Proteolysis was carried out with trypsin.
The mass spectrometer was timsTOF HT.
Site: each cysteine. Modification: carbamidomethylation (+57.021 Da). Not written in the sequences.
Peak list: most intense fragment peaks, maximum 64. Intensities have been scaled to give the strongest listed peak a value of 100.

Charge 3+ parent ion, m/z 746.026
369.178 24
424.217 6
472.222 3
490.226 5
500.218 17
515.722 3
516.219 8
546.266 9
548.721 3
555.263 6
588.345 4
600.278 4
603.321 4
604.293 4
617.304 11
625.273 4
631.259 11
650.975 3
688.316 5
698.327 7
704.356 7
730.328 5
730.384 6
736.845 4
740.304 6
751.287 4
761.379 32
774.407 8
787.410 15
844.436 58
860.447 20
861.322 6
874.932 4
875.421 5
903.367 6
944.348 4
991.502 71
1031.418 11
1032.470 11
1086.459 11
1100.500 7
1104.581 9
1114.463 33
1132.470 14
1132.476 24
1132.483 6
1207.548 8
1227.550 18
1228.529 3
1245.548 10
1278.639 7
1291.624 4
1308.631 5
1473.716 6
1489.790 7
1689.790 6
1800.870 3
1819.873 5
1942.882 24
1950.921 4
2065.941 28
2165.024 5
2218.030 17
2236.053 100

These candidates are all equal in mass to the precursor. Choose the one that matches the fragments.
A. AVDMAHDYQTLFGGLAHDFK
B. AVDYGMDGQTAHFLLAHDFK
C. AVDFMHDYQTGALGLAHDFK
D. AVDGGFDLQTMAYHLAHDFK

Option A. How many b and y ions does each candidate match? 21 for A, 7 for B, 8 for C and 8 for D.

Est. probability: 99%
Fragment assignments: 516.219: b(9)++ | 546.266: y(4) | 600.278: y(5)-NH3 | 603.321: y(11)++ | 617.304: y(5) | 625.273: b(6) | 650.975: y(17)+++ | 730.384: y(6) | 740.304: b(7) | 787.410: y(7) | 844.436: y(8) | 874.932: y(15)++ | 903.367: b(8) | 991.502: y(9) | 1031.418: b(9) | 1104.581: y(10) | 1114.463: b(10)-H2O | 1132.470: b(10) | 1227.550: b(11)-H2O | 1228.529: b(11)-NH3 | 1245.548: b(11) | 1819.873: y(16) | 1942.882: b(18) | 1950.921: y(17) | 2065.941: y(18) | 2165.024: y(19) | 2236.053: p